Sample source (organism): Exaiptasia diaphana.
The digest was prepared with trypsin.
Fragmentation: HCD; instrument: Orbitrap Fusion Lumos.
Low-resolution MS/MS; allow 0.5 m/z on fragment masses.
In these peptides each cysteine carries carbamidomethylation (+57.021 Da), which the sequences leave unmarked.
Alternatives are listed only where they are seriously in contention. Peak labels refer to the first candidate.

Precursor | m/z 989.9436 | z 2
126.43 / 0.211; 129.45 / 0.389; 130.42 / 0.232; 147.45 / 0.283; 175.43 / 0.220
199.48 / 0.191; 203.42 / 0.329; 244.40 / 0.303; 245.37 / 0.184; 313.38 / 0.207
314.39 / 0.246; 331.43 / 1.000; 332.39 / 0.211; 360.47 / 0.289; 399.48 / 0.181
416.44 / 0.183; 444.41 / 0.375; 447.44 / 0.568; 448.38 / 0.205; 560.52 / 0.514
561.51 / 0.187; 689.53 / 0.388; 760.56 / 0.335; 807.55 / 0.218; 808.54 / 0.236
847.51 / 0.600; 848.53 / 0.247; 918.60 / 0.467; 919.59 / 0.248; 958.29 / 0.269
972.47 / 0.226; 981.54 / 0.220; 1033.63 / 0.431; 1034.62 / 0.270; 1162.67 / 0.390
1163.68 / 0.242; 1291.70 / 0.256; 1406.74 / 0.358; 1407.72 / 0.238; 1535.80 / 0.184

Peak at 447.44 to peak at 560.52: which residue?
The difference is 113.08, which corresponds to leucine or isoleucine (L/I), residue mass 113.08.

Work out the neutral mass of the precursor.
A neutral mass of 1977.873 Da follows from (m/z − 1.00728) × 2.

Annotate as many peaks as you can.
mz,ion
331.43,b3+
847.51,y8+
447.44,y4+
560.52,y5+
918.60,y9+
1033.63,y10+
1162.67,y11+
689.53,y6+
444.41,b4+
1406.74,y13+
760.56,y7+
360.47,y3+
1034.62,y10+ M+1
1291.70,y12+
919.59,y9+ M+1
848.53,y8+ M+1
314.39,b3-NH3+
1163.68,y11+ M+1
1407.72,y13+ M+1
313.38,b3-H2O+
448.38,y4+ M+1
561.51,y5+ M+1
1535.80,y14+
416.44,a4+

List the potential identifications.
SDQLEDEEDASAELSNVK
Assignment confidence: 99%

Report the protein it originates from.
Myosin heavy chain (A0A913XA98), residues 909 to 926 (not unique: other genes encoding it, 1).

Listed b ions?
b3 and b4.